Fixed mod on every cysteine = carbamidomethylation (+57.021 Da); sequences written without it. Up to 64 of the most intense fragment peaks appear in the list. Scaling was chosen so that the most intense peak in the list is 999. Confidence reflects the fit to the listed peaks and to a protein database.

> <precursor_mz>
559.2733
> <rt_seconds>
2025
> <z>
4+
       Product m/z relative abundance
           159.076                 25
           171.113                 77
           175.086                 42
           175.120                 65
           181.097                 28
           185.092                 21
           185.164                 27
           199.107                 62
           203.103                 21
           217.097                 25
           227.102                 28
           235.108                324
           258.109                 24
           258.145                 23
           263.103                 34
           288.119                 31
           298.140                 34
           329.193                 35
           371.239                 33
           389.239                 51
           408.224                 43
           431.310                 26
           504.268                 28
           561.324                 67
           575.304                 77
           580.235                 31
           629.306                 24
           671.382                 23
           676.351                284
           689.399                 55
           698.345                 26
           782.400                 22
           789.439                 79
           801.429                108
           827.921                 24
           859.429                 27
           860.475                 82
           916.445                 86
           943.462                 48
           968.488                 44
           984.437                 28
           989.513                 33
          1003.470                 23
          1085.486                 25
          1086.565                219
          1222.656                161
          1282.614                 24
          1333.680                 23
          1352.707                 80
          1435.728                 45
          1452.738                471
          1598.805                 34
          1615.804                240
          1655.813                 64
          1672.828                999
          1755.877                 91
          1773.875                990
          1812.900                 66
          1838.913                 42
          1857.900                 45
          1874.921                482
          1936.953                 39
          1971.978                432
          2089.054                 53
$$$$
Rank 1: DFPTTGYTEVRYDEEKKR (prob. 99%)
Theoretical neutral mass: 2233.0651 Da | Mass error: -0.5 ppm | Matched intensity: 75% | Cleavages seen: 11 of 17 | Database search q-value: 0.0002 | Protein match: NADH dehydrogenase [ubiquinone] iron-sulfur protein 3, mitochondrial (ALI1, A0A1D8PJ73) | Protein positions: 209-226
Fragment annotation:
| m/z | ion |
|---|---|
| 1672.828 | y13 |
| 1773.875 | y14 |
| 1874.921 | y15 |
| 1452.738 | y11 |
| 1971.978 | y16 |
| 235.108 | a2 |
| 676.351 | y10^2 |
| 1615.804 | y12 |
| 1222.656 | y9 |
| 1755.877 | y14-18 |
| 171.113 | internal PT-28 |
| 175.120 | y1 |
| 1655.813 | y13-17 |
| 199.107 | internal PT |
| 689.399 | y5 |
| 1857.900 | y15-17 |
| 1435.728 | y11-17 |
| 408.224 | y9^3 |
| 263.103 | b2 |
| 181.097 | internal PT-18 |
| 431.310 | y3 |
| 159.076 | internal TG |
| 827.921 | y13-18^2 |
| 1333.680 | y10-18 |
| 671.382 | y5-18 |
| 258.145 | internal EK |
| 185.092 | internal TT-18 |
| 203.103 | internal TT |
Probably co-isolated: AAADAGKTEDKSPEAITADLEK/4 at m/z 558.53, with y3 389.239, y4 504.268, y5 575.304, y7 789.439, y8 860.475, y9 989.513, y10 1086.565

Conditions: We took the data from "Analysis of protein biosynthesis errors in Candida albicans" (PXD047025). Species: Candida albicans. The sample: strain: T0; genotype: wild type; material: cells; medium: YPD; time: exponential phase (OD 1.0-1.5). Enzyme used for proteolysis: trypsin. Mass spectrometer used: Q Exactive.